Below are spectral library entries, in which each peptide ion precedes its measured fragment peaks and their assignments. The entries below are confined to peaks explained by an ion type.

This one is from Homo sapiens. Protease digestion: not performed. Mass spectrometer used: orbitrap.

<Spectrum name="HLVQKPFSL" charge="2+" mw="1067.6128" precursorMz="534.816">
<mz>931.566 850.492 818.477 719.406 702.382 701.398 606.368 591.350 573.339 478.277 463.256 460.258 445.244 356.230 350.218 341.219 332.208 332.162 257.160 251.150 245.129 228.135 223.155 219.134 217.134 213.159 201.123 185.165 132.102 120.081 110.072 101.072 86.097 84.081 84.045</mz>
<intensity>11 8 24 4 4 3 5 16 3 15 28 5 3 5 13 7 15 5 5 72 15 16 60 8 14 3 4 5 4 13 100 10 69 29 9</intensity>
<assignment>"y8" "b7" "y7" "y6" "y6-NH3" "y6-H2O" "b5" "y5" "y5-H2O" "b4" "y4" "KPFS internal" "y4-H2O" "VQK internal" "b3" "LVQ internal" "b3-H2O" "PFS internal" "QK internal" "b2" "PF internal" "VQ internal" "a2" "y2" "PF-CO internal" "LV internal" "y2-H2O" "LV-CO internal" "y1" "Imm-F" "Imm-H" "Imm-Q" "Imm-L/I" "Imm-K-NH3" "Imm-Q-NH3"</assignment>
</Spectrum>
Match confidence: 99%

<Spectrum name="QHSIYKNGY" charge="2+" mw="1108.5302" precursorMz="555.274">
<mz>844.420 827.407 757.402 740.376 644.302 627.279 611.295 546.768 546.262 481.243 464.215 449.217 448.232 353.151 336.129 335.141 292.165 266.125 249.098 248.114 239.103 201.123 182.081 172.072 136.076 110.072 101.071 87.056 86.097 84.082 84.044</mz>
<intensity>22 11 13 9 30 12 12 8 6 32 6 17 12 14 47 15 38 12 100 50 18 10 40 14 81 48 11 18 27 63 11</intensity>
<assignment>"y7" "y7-NH3" "b6" "b6-NH3" "y5" "y5-NH3" "b5-H2O" "precursor-NH3(2+)" "precursor-H2O(2+)" "y4" "y4-NH3" "b4-NH3" "b4-H2O" "b3" "b3-NH3" "b3-H2O" "YK internal" "b2" "b2-NH3" "b2-H2O" "y2" "SI internal" "y1" "NG internal" "Imm-Y" "Imm-H" "a1" "Imm-N" "Imm-L/I" "Imm-K-NH3" "Imm-Q-NH3"</assignment>
</Spectrum>
Match confidence: 99%